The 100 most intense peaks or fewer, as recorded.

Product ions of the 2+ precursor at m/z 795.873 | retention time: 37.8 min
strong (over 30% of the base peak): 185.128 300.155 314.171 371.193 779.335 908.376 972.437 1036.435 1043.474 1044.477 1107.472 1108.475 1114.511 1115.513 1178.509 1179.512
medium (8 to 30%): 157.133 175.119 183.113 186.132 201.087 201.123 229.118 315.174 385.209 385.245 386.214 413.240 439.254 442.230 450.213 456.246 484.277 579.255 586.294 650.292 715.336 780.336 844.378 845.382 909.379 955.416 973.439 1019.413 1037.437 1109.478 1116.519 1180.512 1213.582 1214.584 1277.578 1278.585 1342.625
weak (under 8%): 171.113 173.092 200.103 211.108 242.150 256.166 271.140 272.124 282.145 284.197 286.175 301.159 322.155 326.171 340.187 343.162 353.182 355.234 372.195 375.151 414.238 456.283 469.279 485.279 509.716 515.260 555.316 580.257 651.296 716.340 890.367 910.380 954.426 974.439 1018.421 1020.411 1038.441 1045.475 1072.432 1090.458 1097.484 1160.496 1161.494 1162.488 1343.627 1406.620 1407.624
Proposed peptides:
* IAEVAAQEEAEQM[+15.9949]R (confidence 0.99)
Modifications: oxidation on M13 | Molecular formula: C64H107N19O26S | Monoisotopic mass: 1589.7355 Da | Explained intensity: 91% | Source protein: LIM zinc finger domain containing protein (EHI_194520, C4LZW4) | Organism: Entamoeba histolytica | Measured neutral mass: 1589.731 Da | Order taken from the database: I1-A2
Fragment assignments: 175.119: y1+, 322.155: y2+, 450.213: y3+, 579.255: y4+, 650.292: y5+, 779.335: y6+, 908.376: y7+, 1036.435: y8+, 1107.472: y9+, 1178.509: y10+, 1277.578: y11+, 1406.620: y12+, 185.128: b2+, 314.171: b3+, 413.240: b4+, 484.277: b5+, 555.316: b6+, 386.214: y3-CH4SO+, 515.260: y4-CH4SO+, 586.294: y5-CH4SO+, 715.336: y6-CH4SO+, 844.378: y7-CH4SO+, 890.367: y7-H2O+, 972.437: y8-CH4SO+, 1018.421: y8-H2O+, 1019.413: y8-NH3+, 509.716: y8-H2O++, 1043.474: y9-CH4SO+, 1114.511: y10-CH4SO+, 1160.496: y10-H2O+, 1161.494: y10-NH3+, 1213.582: y11-CH4SO+, 1342.625: y12-CH4SO+, 157.133: a2+, 286.175: a3+, 385.245: a4+, 456.283: a5+, 171.113: int. VA, 173.092: int. AE-CO, 200.103: int. AQ, 201.087: int. AE, 201.123: int. EV-CO, 211.108: int. EV-H2O, 229.118: int. EV, 242.150: int. VAA, 271.140: int. AAQ, 282.145: int. AEV-H2O, 300.155: int. AEV, 371.193: int. AEVA, 186.132: b2+ isotope, 301.159: int. AEV isotope, 315.174: b3+ isotope, 372.195: int. AEVA isotope, 485.279: b5+ isotope, 580.257: y4+ isotope, 651.296: y5+ isotope, 716.340: y6-CH4SO+ isotope, 780.336: y6+ isotope, 845.382: y7-CH4SO+ isotope, 909.379: y7+ isotope, 910.380: y7+ 2nd isotope, 973.439: y8-CH4SO+ isotope, 974.439: y8-CH4SO+ 2nd isotope, 1020.411: y8-NH3+ isotope, 1037.437: y8+ isotope, 1038.441: y8+ 2nd isotope, 1044.477: y9-CH4SO+ isotope, 1045.475: y9-CH4SO+ 2nd isotope, 1108.475: y9+ isotope, 1109.478: y9+ 2nd isotope, 1115.513: y10-CH4SO+ isotope, 1116.519: y10-CH4SO+ 2nd isotope, 1162.488: y10-NH3+ isotope, 1179.512: y10+ isotope, 1180.512: y10+ 2nd isotope, 1214.584: y11-CH4SO+ isotope, 1278.585: y11+ isotope, 1343.627: y12-CH4SO+ isotope, 1407.624: y12+ isotope

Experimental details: Sample origin: Entamoeba histolytica HM-1:IMSS. The sample: strain: HM-1:IMSS; material: trophozoites; genotype: HA-EhRacM overexpression; treatment: DSP crosslinking; medium: BIS medium; extract: anti-HA co-immunoprecipitation eluate. Protein digestion was performed with trypsin. The mass spectrometer used for acquisition was Orbitrap Fusion Lumos.